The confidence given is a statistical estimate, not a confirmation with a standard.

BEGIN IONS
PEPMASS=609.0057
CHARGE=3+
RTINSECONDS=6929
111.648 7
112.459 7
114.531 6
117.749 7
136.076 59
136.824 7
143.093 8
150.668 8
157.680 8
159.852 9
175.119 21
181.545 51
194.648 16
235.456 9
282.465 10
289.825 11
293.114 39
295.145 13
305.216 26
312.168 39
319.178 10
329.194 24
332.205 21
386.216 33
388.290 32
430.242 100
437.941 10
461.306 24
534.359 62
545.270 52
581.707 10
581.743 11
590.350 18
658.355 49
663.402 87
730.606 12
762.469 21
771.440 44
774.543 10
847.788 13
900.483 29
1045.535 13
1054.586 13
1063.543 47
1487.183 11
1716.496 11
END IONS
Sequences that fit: {"TK[TMTpro]EVYELLDTPGR": "high, 99%"}
Mods: a TMTpro tag on K2
Monoisotopic mass: 1823.9954 Da
Backbone bonds with an ion: 10 of 12
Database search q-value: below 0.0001
Organism: Mus musculus
Neutral mass: 1823.995 Da
Order taken from the database: T1-K2, P11-G12
Peak assignments: 136.08 Y immonium, 175.12 y1, 293.11 internal-YE, 305.22 intact tag, 312.17 y3-NH3, 329.19 y3, 332.21 b3++, 430.24 y4, 534.36 b2, 545.27 y5, 658.36 y6, 663.40 b3, 762.47 b4, 771.44 y7, 900.48 y8, 1045.54 y9-H2O, 1054.59 b6, 1063.54 y9

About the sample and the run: The biological source of the sample is Mus musculus. Recorded for this sample: strain: Ts65Dn x B6C3F1 offspring; material: cerebral cortex synaptic fraction; extract: Triton-insoluble synaptic fraction. The enzyme used for digestion was trypsin. These spectra were measured on Orbitrap Fusion.